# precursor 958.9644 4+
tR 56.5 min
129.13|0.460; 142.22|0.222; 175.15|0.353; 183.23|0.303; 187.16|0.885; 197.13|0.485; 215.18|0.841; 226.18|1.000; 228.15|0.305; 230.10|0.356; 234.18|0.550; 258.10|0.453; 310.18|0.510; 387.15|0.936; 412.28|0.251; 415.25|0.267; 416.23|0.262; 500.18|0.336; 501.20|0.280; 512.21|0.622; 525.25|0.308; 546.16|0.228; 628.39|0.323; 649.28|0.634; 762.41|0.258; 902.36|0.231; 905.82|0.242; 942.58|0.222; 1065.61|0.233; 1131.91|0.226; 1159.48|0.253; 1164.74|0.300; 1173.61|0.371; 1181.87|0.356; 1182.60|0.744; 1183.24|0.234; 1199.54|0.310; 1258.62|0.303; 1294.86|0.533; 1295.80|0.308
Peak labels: 129.13 (y1-H2O), 175.15 (y3 2+), 187.16 (a2), 197.13 (b2-H2O), 215.18 (b2), 234.18 (y2), 310.18 (b3-H2O), 512.21 (y4), 649.28 (y5), 762.41 (y6), 905.82 (y15 2+), 1181.87 (y20 2+), 1199.54 (y9), 1294.86 (y22 2+)
Putative peptide: LTINPC(+57.02)EISGC(+57.02)PKPTQIIAGDRPDNHWLHYDSK, 90%
Elemental formula: C167H258N48O52S2
Mass error: -4.6 ppm
Backbone bonds with an ion: 10 of 32
Source protein: Proteasome activator complex subunit 4 (PSME4, Q14997)
Location: 1222-1254
Protein's organism: Homo sapiens
Observed mass: 3831.828 Da
Order taken from the database: L1-T2, I3-C11, P12-K13, P14-I18, A19-D24, N25-W27, S32-K33

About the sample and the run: The sample originates from Homo sapiens. The sample: run type: fraction series; strain: HCCLM3; material: cultured cells; health: hepatocellular carcinoma; medium: DMEM with 10% fetal bovine serum; extract: whole-cell lysate tryptic peptides, high-pH reversed-phase fractionated; fraction: 6. Digestion was done with trypsin. MS2 spectra: HCD, acquired on Q Exactive HF. Fragment masses are of low resolution, good to about 0.5 m/z.